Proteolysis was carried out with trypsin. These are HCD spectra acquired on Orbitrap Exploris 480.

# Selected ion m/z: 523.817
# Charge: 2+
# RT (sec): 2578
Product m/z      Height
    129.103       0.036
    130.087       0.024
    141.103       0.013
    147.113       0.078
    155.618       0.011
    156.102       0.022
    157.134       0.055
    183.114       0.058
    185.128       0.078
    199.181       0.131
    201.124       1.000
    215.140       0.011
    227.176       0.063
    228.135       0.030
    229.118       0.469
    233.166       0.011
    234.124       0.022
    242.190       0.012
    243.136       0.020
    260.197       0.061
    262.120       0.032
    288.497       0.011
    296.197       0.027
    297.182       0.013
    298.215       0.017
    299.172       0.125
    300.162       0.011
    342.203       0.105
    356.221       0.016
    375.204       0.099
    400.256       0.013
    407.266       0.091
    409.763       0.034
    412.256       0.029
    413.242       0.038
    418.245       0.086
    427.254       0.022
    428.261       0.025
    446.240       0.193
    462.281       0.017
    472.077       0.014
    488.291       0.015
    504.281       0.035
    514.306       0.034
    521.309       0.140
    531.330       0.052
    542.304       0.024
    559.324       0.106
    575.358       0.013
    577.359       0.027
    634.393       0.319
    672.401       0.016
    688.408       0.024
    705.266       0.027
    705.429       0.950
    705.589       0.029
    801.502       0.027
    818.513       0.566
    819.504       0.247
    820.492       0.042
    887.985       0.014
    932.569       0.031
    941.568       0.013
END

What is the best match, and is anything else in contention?
1) DLIALNFIK: high

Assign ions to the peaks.
129.103 y1-H2O
130.087 y1-NH3
147.113 y1
157.134 int(IA-CO)
185.128 int(IA)
199.181 int(LI-CO)
201.124 a2
227.176 int(LI)
228.135 int(LN)
229.118 b2
234.124 int(NF-CO)
260.197 y2
262.120 int(NF)
298.215 int(LIA)
299.172 int(ALN)
342.203 b3
375.204 int(LNF)
407.266 y3
409.763 y7²⁺
412.256 int(IALN)
413.242 b4
446.240 int(ALNF)
488.291 int(LNFI)
504.281 y4-NH3
521.309 y4
634.393 y5
688.408 y6-NH3
705.429 y6
818.513 y7